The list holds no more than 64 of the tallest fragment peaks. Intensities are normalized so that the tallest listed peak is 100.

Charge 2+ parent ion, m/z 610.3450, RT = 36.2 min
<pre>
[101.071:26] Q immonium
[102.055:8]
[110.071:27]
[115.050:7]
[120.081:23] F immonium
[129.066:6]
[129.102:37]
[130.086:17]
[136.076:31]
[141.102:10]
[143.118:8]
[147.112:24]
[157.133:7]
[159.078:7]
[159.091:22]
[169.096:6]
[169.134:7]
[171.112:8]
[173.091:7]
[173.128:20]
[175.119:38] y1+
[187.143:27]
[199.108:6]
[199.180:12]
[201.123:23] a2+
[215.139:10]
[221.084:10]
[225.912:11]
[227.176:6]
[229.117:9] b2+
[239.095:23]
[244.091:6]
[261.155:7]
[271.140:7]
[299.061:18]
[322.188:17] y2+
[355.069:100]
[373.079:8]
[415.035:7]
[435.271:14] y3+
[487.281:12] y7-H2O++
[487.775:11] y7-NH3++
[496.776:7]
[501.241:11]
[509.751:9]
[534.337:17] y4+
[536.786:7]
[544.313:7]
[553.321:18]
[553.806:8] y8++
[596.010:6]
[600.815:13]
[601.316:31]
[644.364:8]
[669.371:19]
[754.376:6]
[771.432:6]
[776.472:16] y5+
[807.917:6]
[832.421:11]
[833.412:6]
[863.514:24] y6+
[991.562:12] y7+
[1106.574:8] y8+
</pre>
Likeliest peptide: LDQSK[+114.0429]VIFR (99%)
PTMs: a diglycine remnant of ubiquitin on K5
Monoisotopic mass: 1218.6721 Da
Error: +2.8 ppm
Bonds covered: 8 of 8
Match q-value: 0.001

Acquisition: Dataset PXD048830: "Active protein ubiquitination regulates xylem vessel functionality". The sample analysed here came from Arabidopsis thaliana. Recorded for this sample: material: seedling; treatment: dexamethasone (DEX); dose: 10 uM; time: 6 h; medium: Murashige and Skoog medium; extract: ubiquitin remnant (K-ε-GG) peptide immunoprecipitation. Digestion of the proteins employed trypsin. The measurements used Q Exactive Plus as the mass spectrometer and HCD for fragmentation.